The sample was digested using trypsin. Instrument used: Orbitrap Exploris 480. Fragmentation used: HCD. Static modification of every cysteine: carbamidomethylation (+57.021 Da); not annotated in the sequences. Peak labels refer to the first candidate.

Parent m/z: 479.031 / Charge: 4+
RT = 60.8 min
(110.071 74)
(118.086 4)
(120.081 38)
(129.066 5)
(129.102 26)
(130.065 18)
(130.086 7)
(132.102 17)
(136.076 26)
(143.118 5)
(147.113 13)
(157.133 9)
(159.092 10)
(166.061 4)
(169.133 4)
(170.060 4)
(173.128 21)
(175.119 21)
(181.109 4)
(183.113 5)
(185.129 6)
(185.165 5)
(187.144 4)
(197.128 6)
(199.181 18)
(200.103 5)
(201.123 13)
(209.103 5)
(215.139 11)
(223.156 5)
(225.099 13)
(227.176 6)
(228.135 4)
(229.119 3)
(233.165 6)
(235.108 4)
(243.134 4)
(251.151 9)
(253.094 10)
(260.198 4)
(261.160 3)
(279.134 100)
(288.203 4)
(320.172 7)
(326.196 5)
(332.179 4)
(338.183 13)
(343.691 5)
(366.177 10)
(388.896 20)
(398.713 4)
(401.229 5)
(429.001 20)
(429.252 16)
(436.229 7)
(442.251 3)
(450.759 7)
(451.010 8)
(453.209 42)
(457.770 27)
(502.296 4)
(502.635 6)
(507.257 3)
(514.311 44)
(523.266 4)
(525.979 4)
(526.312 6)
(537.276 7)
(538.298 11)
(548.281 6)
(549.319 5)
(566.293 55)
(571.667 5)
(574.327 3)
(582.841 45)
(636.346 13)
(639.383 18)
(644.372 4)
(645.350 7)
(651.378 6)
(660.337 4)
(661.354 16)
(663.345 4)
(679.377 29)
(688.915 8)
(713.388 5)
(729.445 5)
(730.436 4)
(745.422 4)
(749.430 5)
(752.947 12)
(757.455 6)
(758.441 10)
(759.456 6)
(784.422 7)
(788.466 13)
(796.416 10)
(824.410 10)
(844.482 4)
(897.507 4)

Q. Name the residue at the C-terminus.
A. R, that is, arginine.

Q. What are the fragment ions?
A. 175.119 = y1 +R, 401.229 = y6 2+, 457.770 = y7 2+ +L, 514.311 = y8 2+ +L, 582.841 = y9 2+ +H, 388.896 = y9 3+, 639.383 = y10 2+ +I, 688.915 = y11 2+ +V, 752.947 = y13 2+ +GA, 502.296 = y13 3+, 788.466 = y14 2+ +A, 525.979 = y14 3+, 571.667 = y15 3+ +H, 429.001 = y15 4+, 450.759 = y16 4+ +S, 201.123 = b2 +LS, 338.183 = b3 +H, 537.276 = b6 +AGA, 636.346 = b7 +V, 749.430 = b8 +I, 442.251 = y3-NH3, 784.422 = y6-NH3, 897.507 = y7-NH3, 574.327 = y9-NH3 2+, 183.113 = b2-H2O, 320.172 = b3-H2O, 173.128 = a2, 200.103 = int AGA, 228.135 = int GAV, 110.071 = imm(H), 159.092 = imm(W), 429.252 = y15 4+ M+1, 451.010 = y16 4+ M+1, 502.635 = y13 3+ M+1, 526.312 = y14 3+ M+1

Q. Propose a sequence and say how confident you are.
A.
#1 LSHAGAVIHLLGWVQRR 99%